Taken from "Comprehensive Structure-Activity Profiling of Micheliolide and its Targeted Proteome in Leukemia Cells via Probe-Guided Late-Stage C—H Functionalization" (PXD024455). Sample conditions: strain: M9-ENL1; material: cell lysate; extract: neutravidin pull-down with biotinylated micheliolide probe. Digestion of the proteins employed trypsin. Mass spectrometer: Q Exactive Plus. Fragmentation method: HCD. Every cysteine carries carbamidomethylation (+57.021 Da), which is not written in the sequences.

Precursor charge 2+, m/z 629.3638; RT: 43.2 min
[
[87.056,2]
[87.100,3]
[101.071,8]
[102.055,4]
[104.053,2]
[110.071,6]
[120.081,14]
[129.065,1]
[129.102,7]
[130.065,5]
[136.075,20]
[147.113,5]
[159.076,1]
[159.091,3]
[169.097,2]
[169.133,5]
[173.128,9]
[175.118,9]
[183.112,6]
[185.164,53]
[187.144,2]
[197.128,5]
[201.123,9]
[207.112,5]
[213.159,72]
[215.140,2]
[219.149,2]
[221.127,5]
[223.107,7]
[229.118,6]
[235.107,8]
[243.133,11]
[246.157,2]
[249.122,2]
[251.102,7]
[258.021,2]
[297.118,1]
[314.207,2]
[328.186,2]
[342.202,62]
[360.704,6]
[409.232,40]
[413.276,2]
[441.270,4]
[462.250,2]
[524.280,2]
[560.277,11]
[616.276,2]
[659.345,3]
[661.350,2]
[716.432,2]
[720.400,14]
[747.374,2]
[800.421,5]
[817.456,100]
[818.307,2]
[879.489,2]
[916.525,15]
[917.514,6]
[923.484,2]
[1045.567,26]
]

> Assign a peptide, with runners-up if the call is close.
VLEVPPVVYSR
Confidence: secure

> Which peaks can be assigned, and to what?
817.456 y_7
213.159 b_2
342.202 b_3
185.164 a_2
409.232 y_7 2+
1045.567 y_9
136.075 Imm-Y
916.525 y_8
720.400 y_6
243.133 internal LE
175.118 y_1
201.123 internal EV-CO
223.107 internal YS-CO
251.102 internal YS
360.704 y_6 2+
229.118 internal EV
800.421 y_7-NH3
169.133 internal VP-CO
197.128 internal VP
102.055 Imm-E
441.270 b_4
413.276 a_4
716.432 b_7-H2O
524.280 y_4
314.207 a_3
215.140 internal LE-CO

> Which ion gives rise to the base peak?
It is y_7 at m/z 817.456: the last 7 residues (PPVVYSR), charge 1+.

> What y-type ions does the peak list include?
y1, y4, y6, y7, y8 and y9.

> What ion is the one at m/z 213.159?
Identity of m/z 213.159: b_2 - the first 2 residues (VL), charge 1+.